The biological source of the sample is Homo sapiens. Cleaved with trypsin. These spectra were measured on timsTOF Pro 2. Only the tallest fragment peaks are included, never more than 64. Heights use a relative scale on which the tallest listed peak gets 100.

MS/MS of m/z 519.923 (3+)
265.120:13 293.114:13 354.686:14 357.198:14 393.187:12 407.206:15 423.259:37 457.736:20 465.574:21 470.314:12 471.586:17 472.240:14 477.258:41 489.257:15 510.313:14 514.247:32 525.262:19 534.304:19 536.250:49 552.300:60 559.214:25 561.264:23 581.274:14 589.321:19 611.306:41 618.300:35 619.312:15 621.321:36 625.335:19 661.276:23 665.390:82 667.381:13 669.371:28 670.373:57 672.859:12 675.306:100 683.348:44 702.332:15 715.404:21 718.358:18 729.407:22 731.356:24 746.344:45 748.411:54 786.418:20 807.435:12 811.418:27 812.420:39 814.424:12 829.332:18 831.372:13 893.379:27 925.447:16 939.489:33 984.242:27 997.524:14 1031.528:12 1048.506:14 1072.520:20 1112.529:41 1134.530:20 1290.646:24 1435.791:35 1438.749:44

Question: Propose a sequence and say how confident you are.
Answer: GM[+15.9949]LKDNAM[+15.9949]LEYLK (prob. 99%)

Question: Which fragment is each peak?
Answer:
423.26  y3
514.25  precursor-NH3^3+
552.30  y4
561.26  b5
665.39  y5
675.31  b6
746.34  b7
812.42  y6
893.38  b8
1112.53  y9